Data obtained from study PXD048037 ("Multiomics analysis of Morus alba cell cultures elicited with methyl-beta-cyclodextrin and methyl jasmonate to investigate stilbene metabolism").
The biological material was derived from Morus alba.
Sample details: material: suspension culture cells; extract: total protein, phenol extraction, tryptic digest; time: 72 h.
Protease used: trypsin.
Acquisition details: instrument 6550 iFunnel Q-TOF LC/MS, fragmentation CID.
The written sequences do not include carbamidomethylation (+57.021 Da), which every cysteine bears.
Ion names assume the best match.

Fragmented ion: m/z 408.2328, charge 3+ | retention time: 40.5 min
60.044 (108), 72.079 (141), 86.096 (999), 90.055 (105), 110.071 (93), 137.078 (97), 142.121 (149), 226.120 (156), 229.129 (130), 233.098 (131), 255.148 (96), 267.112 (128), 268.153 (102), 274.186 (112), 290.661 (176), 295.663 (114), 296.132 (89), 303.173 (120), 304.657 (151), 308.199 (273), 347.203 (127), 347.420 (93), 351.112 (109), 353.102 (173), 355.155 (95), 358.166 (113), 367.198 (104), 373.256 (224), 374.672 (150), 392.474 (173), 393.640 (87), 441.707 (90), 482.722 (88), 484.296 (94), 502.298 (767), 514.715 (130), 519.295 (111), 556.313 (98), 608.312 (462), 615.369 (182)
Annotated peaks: 60.04 [a1], 72.08 [imm V], 86.10 [imm L/I], 110.07 [imm H], 274.19 [y2], 296.13 [b3], 304.66 [b6++], 308.20 [y5++], 373.26 [y3], 484.30 [y4-H2O], 502.30 [y4], 608.31 [b6]
ID: SAHQLAIEVVR
Confidence in the match: 90%
Other contenders: nothing close
Modifications: none
Precursor error: -5.2 ppm
Share of listed intensity explained: 51%
Protein: Sulfite reductase [ferredoxin], chloroplastic (L484_015306, W9RR24)
Precursor neutral mass: 1221.677 Da
Residues whose order the peaks leave open: S1-H3, Q4-A6, V10-R11